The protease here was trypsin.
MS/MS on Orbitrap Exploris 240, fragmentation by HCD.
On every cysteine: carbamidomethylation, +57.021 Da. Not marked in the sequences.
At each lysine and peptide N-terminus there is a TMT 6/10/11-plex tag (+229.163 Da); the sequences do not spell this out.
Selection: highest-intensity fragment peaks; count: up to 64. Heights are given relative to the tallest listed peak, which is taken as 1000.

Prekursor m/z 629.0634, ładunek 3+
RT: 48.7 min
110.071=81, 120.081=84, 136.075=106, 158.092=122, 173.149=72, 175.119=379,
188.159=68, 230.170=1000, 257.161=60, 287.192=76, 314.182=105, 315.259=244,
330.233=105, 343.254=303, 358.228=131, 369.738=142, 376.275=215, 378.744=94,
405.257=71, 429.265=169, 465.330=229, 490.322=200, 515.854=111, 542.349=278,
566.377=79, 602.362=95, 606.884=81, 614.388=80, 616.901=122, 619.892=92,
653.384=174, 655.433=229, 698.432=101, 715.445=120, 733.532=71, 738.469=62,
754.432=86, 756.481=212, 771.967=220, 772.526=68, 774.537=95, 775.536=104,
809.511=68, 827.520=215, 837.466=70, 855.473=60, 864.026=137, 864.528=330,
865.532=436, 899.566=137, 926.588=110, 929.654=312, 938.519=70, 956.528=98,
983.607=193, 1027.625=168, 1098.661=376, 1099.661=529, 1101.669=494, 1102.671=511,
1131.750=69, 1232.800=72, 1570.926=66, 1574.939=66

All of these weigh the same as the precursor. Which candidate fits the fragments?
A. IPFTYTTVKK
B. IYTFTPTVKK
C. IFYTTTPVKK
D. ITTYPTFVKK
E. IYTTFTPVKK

Final answer: C, IFYTTTPVKK.

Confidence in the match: near certain, 99%
Peak identities: 230.170: cleaved tag, 929.654: y4, 343.254: b1, 315.259: a1, 465.330: y4 2+, 771.967: y9 2+, 376.275: y1, 490.322: b2, 653.384: b3, 616.901: y7 2+, 515.854: y5 2+, 136.075: imm. Y, 698.432: y8 2+, 956.528: b6, 754.432: b4, 120.081: imm. F, 566.377: y6 2+, 1232.800: y7, 733.532: y2, 837.466: b5-H2O, 938.519: b6-H2O, 1131.750: y6, 855.473: b5
Likely also present: GAALITAVGVR [z=2] - 175.119: y1, 358.228: b2, 429.265: b3, 542.349: b4, 602.362: y6, 655.433: b5, 715.445: y7, 756.481: b6, 827.520: b7, 899.566: y9, 926.588: b8, 983.607: b9